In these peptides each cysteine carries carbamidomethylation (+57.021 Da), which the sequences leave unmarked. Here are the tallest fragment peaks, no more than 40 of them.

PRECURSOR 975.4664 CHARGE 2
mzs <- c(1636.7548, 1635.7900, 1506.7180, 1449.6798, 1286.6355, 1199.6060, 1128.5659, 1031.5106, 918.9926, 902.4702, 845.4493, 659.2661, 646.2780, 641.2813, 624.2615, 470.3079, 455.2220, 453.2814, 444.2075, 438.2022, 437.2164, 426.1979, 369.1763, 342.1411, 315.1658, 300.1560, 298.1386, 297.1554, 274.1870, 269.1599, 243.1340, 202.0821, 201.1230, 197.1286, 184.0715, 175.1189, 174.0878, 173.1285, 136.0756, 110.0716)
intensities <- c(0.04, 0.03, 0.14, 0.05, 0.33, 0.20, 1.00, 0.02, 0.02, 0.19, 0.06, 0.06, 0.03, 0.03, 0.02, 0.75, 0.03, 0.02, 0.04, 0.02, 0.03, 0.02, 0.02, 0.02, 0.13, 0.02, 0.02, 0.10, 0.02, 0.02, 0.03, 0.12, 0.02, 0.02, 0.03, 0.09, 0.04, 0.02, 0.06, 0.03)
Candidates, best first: {"NSIEGYSAPEGPYDPVVR": "99%"}
Modifications: none | Calculated mass: 1948.9167 Da | Intensity explained: 91% | Bonds covered: 12 of 17 | From protein: 5,6-dihydroxyindole-2-carboxylic acid oxidase isoform X1 (tyrp1a, A0AC58G2C5) | Protein's organism: Danio rerio | Order not shown by the fragments: N1-S2, G5-Y6, P12-D14, P15-V16
Peak labels: 1128.5659 y10, 470.3079 y4, 1286.6355 y12, 1199.6060 y11, 902.4702 y8, 1506.7180 y14, 315.1658 b3, 202.0821 b2, 297.1554 b3-H2O, 175.1189 y1, 845.4493 y7, 659.2661 int. PEGPYD, 136.0756 Y immonium, 174.0878 a2, 444.2075 b4, 646.2780 b6-H2O, 184.0715 b2-H2O, 243.1340 int. IE, 274.1870 y2, 197.1286 int. PV, 300.1560 int. IEG, 201.1230 int. SI, 426.1979 b4-H2O, 173.1285 int. SI-CO, 453.2814 y4-NH3, 1031.5106 y9, 298.1386 b3-NH3

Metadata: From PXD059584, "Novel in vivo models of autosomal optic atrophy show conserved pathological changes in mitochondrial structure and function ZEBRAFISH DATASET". Organism(s): Danio rerio. Sample details: material: larval heads. Digestion of the proteins employed trypsin. Run on Q Exactive. These are deconvoluted peaks, so an ion of higher charge, the precursor included, can appear at its 1+ m/z.